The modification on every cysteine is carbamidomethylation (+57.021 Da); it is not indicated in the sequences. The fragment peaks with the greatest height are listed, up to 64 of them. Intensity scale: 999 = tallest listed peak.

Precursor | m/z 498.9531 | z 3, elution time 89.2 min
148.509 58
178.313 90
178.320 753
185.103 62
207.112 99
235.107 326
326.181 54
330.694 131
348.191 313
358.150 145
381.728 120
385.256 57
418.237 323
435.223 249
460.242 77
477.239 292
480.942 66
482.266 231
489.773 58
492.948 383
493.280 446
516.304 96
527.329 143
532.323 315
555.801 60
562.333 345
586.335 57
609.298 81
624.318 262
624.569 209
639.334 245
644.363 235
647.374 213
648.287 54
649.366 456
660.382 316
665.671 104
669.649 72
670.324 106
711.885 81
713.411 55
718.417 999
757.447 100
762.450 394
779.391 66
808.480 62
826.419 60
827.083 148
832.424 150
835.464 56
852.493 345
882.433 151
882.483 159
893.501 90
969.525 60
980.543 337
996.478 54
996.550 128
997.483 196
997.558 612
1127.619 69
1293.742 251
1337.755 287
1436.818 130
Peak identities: 385.256 -> y3 +LPR; 532.323 -> y4 +F; 660.382 -> y5 +Q; 330.694 -> y5^2; 493.280 -> y8^2 +DPL; 516.304 -> z4; 644.363 -> z5 +Q; 757.447 -> z6 +L; 969.525 -> z8 +DP; 1293.742 -> z11 +KPV; 647.374 -> z11^2; 835.464 -> b8; 418.237 -> b8^2; 482.266 -> b9^2 +Q; 555.801 -> b10^2 +F; 527.329 -> c5; 852.493 -> c8 +DPL; 980.543 -> c9 +Q; 1127.619 -> c10 +F; 1337.755 -> c12 +LP; 492.948 -> parent-H2O^3
Peptide candidates:
1. QGKPVDPLQFLPR: 0.99
Formula: C69H111N19O18
Calculated monoisotopic mass: 1493.8354 Da
Error: +1.4 ppm

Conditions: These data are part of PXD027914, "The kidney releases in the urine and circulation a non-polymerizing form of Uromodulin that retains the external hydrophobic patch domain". Protein digestion was performed with trypsin. Spectra were acquired by EThcD fragmentation.